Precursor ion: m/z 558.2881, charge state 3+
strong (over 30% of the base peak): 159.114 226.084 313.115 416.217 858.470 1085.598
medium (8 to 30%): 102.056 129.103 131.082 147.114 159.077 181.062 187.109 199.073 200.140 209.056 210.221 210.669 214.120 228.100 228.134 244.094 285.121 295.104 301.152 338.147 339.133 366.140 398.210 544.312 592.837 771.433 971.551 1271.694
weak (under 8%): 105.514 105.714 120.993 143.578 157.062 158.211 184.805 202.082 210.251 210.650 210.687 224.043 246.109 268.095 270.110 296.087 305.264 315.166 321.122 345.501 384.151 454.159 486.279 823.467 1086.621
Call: ENSASVNLSNLKPGDK - 0.99
Modified residues: none
Precursor mass error: -0.2 ppm
Matched intensity: 71%
Bond coverage: 10 of 15
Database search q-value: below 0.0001
Taxon: Bacillus subtilis
Observed mass: 1671.842 Da
Order not fixed by the main ion series: E1-N2, S3-A4, N10-L11, P13-D15
Marked peaks: a1 (102.056) | y1-H2O (129.103) | internal-SA-CO (131.082) | y1 (147.114) | internal-SA (159.077) | internal-SV-CO (159.114) | internal-SV (187.109) | internal-NL-CO (200.140) | internal-NS (202.082) | internal-VN (214.120) | b2-H2O (226.084) | internal-SAS-H2O (228.100) | internal-NL (228.134) | b2 (244.094) | internal-SAS (246.109) | internal-PGD (270.110) | y3-H2O (301.152) | b3-H2O (313.115) | internal-NLS (315.166) | b4-H2O (384.151) | y4-H2O (398.210) | y4 (416.217) | y9++ (486.279) | y5 (544.312) | y11++ (592.837) | y7 (771.433) | y8 (858.470) | y9 (971.551) | y10 (1085.598) | y12 (1271.694)

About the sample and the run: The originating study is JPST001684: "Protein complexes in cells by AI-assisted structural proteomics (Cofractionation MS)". The sample is from Bacillus subtilis subsp. subtilis str. 168. Recorded for this sample: strain: 168. The peptides come from proteins digested with trypsin. Mass spectrometer used: Q Exactive.